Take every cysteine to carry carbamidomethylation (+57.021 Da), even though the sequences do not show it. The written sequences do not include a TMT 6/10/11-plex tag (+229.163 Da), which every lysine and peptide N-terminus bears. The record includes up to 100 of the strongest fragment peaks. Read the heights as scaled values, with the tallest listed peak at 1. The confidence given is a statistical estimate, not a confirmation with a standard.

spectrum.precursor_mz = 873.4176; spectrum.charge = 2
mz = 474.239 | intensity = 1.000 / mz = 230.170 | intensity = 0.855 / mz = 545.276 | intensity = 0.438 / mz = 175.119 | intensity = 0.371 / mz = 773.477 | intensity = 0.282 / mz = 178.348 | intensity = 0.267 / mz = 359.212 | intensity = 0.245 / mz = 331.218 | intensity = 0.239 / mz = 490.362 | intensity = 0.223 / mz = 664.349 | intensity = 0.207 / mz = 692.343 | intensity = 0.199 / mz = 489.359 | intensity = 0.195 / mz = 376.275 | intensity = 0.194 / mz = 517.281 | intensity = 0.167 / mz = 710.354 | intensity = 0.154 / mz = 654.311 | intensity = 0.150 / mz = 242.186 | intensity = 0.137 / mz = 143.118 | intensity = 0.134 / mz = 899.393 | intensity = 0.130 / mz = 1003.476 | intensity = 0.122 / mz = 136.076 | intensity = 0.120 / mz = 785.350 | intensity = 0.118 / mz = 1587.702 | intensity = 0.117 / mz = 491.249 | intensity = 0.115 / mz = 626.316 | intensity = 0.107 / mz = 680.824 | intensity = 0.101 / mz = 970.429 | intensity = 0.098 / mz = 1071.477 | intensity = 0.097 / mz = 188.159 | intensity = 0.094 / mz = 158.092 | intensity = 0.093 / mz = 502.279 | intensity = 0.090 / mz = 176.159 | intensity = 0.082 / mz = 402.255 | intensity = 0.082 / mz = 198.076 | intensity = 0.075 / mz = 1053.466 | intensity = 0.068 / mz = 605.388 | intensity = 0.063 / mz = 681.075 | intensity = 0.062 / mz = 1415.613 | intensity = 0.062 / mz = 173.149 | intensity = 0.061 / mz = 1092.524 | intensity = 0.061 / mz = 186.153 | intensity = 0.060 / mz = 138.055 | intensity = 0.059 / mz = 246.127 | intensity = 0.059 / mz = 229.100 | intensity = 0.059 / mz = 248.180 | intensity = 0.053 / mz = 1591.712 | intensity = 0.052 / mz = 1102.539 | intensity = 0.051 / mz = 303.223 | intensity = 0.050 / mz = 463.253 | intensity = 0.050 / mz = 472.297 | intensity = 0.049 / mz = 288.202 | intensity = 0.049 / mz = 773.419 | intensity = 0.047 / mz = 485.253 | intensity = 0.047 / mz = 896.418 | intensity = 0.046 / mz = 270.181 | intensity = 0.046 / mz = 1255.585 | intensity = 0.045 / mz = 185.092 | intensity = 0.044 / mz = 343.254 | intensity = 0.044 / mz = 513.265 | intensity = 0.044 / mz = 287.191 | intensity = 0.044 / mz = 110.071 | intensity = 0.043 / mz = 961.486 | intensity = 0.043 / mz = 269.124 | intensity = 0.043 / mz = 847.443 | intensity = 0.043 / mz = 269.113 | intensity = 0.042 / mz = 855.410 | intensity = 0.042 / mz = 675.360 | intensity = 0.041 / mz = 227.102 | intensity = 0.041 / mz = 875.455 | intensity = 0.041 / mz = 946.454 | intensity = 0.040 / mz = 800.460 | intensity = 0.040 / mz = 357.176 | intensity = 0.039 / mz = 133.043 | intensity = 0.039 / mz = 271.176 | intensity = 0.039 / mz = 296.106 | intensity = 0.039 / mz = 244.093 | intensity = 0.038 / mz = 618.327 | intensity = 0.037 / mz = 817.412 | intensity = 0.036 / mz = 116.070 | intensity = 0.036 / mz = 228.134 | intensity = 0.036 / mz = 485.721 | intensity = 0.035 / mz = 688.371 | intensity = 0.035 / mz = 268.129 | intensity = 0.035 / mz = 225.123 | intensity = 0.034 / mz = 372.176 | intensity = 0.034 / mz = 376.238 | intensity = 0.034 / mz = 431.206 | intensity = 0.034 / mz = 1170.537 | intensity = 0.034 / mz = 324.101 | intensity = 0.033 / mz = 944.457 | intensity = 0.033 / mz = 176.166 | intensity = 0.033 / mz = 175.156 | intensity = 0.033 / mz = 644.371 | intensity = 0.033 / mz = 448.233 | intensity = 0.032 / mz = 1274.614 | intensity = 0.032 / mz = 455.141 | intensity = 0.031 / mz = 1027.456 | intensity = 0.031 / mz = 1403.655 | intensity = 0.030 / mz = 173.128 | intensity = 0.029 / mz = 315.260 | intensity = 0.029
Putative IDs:
1. TCYMNATVQCIR | 99%
Modifications: only the fixed ones
Calculated monoisotopic mass: 1744.8262 Da
Matched intensity: 33%
Cleavages seen: 11 of 11
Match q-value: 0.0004
Order not shown by the fragments: none
Annotation:
m/z 175.12: y1
m/z 288.20: y2
m/z 448.23: y3
m/z 675.36: y5
m/z 847.44: y7
m/z 961.49: y8
m/z 1092.52: y9
m/z 1255.59: y10
m/z 1415.61: y11
m/z 331.22: b1
m/z 491.25: b2
m/z 654.31: b3
m/z 785.35: b4
m/z 899.39: b5
m/z 970.43: b6
m/z 1071.48: b7
m/z 1170.54: b8
m/z 158.09: y1-NH3
m/z 271.18: y2-NH3
m/z 431.21: y3-NH3
m/z 944.46: y8-NH3
m/z 1053.47: b7-H2O
m/z 303.22: a1
m/z 463.25: a2
m/z 626.32: a3
m/z 455.14: int CYM
m/z 133.04: C(cam) immonium
m/z 136.08: Y immonium
m/z 230.17: intact tag

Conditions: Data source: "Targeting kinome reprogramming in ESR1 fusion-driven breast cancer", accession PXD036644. The study's record names Homo sapiens and Mus musculus. Recorded for this sample: material: patient-derived xenograft tumor; clinical group: ER-positive breast cancer; fraction: 05. Cleaved with trypsin. Run on LTQ Orbitrap, fragmented with HCD.